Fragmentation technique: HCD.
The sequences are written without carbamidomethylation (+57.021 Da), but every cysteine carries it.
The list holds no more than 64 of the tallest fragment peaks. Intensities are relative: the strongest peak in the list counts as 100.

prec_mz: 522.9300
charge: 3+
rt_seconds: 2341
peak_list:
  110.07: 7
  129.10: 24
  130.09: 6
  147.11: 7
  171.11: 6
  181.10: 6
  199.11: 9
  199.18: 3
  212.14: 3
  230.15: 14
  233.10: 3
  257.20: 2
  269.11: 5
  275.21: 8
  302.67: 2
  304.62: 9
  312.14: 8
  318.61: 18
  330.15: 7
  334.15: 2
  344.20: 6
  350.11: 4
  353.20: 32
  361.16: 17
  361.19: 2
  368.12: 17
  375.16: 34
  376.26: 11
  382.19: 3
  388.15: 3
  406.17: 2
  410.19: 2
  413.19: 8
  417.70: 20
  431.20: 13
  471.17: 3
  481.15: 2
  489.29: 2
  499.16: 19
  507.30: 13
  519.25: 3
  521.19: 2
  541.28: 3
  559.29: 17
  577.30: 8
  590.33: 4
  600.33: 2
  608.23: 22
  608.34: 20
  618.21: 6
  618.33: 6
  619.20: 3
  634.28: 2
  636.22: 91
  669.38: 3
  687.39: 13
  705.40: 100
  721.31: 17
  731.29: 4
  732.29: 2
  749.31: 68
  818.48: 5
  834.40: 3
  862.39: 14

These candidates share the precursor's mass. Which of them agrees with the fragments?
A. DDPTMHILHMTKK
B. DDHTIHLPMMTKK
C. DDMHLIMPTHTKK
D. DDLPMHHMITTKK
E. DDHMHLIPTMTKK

E, that is, DDHMHLIPTMTKK. Matched b and y ions stand at 4 for A, 6 for B, 4 for C, 3 for D and 15 for E.

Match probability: 0.90
Peak identities: imm H (110.07); y1-H2O (129.10); y1-NH3 (130.09); y1 (147.11); PT-CO internal (171.11); PT-H2O internal (181.10); PT internal (199.11); TK-H2O internal (212.14); TK internal (230.15); TM internal (233.10); y2-H2O (257.20); HM internal (269.11); y2 (275.21); PTM-H2O internal (312.14); b5^2 (318.61); PTM internal (330.15); TMT internal (334.15); y6-H2O^2 (344.20); b3-H2O (350.11); y6^2 (353.20); MTK internal (361.19); b3 (368.12); b6^2 (375.16); y3 (376.26); MHL internal (382.19); HMH internal (406.17); PTMT internal (431.20); a4 (471.17); b4-H2O (481.15); y4-H2O (489.29); b4 (499.16); y4 (507.30); HMHL internal (519.25); DHMH internal (521.19); PTMTK internal (559.29); y5-H2O (590.33); a5 (608.23); y5 (608.34); b5-H2O (618.21); b5 (636.22); y6-H2O (687.39); y6 (705.40); a6 (721.31); b6-H2O (731.29); b6 (749.31); y7 (818.48); a7 (834.40); b7 (862.39)